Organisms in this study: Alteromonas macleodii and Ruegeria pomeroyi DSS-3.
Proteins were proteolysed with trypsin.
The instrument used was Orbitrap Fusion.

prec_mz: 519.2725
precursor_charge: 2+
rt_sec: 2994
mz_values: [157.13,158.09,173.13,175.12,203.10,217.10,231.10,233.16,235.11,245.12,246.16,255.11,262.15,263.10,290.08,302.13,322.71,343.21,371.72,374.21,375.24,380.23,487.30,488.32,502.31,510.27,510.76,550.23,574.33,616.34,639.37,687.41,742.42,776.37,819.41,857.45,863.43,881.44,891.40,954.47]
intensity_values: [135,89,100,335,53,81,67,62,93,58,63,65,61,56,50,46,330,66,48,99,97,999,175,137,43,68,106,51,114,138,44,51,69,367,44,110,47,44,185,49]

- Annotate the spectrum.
  y1 175.12, y2 262.15, y3 375.24, y4 488.32, y5^2 322.71, y6^2 380.23, b4 550.23, b7 863.43, y1-17 158.09, y2-17 245.12, y6-17 742.42, y6-17^2 371.72, y7-17 857.45, prec-18^2 510.27, prec-17^2 510.76

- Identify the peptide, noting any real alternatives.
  {"YDDRILSR": 0.99}
Another precursor seems to contribute: FDC(cam)EIQAR, charge 2, m/z 519.74; its peaks: y2 246.16, b2 263.10, y3 374.21, y4 487.30, y5 616.34, y6 776.37, y7 891.40